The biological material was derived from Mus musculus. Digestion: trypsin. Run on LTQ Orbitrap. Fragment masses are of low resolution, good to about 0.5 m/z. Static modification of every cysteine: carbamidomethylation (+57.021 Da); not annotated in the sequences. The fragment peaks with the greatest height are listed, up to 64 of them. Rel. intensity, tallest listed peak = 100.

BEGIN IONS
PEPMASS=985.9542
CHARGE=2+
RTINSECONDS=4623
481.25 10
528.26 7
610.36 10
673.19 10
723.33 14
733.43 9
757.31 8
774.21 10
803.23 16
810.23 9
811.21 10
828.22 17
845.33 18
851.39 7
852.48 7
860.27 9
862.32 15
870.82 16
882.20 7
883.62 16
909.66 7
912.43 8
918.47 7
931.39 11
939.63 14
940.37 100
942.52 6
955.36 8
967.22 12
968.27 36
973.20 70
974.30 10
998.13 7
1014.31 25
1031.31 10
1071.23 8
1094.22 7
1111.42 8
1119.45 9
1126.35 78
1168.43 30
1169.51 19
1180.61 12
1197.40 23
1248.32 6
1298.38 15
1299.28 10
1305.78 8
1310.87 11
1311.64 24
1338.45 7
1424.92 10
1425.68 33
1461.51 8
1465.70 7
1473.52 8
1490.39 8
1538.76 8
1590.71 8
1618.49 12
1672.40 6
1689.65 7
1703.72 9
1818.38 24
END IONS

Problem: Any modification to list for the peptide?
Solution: Yes, record a heavy SILAC label on K17.

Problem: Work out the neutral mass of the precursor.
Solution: 1969.894 Da, the result of (m/z minus 1.00728) times 2.

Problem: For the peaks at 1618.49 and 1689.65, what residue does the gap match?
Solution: Peak-to-peak difference 71.16; matches alanine (A), residue mass 71.04.

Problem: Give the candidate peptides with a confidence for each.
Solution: MVSDINNAWGCLEQAEK[Label:13C(6)] (confidence 0.99)

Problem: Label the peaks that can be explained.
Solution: 481.25 y4; 528.26 b5-H2O; 610.36 y5; 723.33 y6; 757.31 b7-NH3; 774.21 b7; 828.22 b8-NH3; 845.33 b8; 870.82 y15++; 940.37 y8; 1014.31 b9-NH3; 1031.31 b9; 1126.35 y9; 1197.40 y10; 1248.32 b11; 1311.64 y11; 1425.68 y12; 1473.52 b13-NH3; 1490.39 b13; 1538.76 y13; 1618.49 b14; 1689.65 b15

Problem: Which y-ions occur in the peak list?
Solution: y4, y5, y6, y8, y9, y10, y11, y12, y13 and y15.

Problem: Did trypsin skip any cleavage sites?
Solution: Zero missed sites.